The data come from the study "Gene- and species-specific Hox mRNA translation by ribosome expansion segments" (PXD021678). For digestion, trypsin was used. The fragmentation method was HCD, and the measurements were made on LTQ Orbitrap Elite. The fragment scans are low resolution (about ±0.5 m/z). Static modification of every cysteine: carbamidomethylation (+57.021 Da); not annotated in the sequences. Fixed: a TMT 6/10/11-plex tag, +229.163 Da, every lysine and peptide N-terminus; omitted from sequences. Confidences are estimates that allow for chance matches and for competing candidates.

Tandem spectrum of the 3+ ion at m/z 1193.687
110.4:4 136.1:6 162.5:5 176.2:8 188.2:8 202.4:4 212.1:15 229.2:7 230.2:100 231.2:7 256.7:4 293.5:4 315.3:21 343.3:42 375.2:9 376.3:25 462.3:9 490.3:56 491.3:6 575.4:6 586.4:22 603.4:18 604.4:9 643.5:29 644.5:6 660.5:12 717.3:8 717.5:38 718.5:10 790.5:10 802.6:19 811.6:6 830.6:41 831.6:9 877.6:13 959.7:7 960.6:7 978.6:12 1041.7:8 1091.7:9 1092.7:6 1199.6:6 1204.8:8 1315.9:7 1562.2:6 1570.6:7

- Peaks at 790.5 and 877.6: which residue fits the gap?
  It works out to 87.1, which fits serine (S) (residue mass 87.0).

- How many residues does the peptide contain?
  Length: 26 residues.

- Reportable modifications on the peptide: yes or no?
  None.

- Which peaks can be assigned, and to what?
  376.3 is y1, 586.4 is y3, 643.5 is y4, 790.5 is y5, 877.6 is y6, 978.6 is y7, 1091.7 is y8, 959.7 is y13++, 343.3 is b1, 490.3 is b2, 603.4 is b3, 660.5 is b4, 717.5 is b5, 830.6 is b6, 1041.7 is b8, 1315.9 is y10-H2O, 315.3 is a1, 462.3 is a2, 575.4 is a3, 802.6 is a6, 136.1 is immonium Y, 491.3 is b2 isotope, 604.4 is b3 isotope, 644.5 is y4 isotope, 718.5 is b5 isotope, 1092.7 is y8 isotope

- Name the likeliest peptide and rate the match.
  LFIGGLPNYLNDDQVKELLTSFGPLK (0.99)

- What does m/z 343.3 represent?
  Ion b1 is the peak at m/z 343.3: the first residue (L), charge 1+.

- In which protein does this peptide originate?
  Splicing factor U2AF 65 kDa subunit (U2af2, P26369), residues 261 to 286.

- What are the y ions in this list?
  y1, y3, y4, y5, y6, y7, y8 and y13.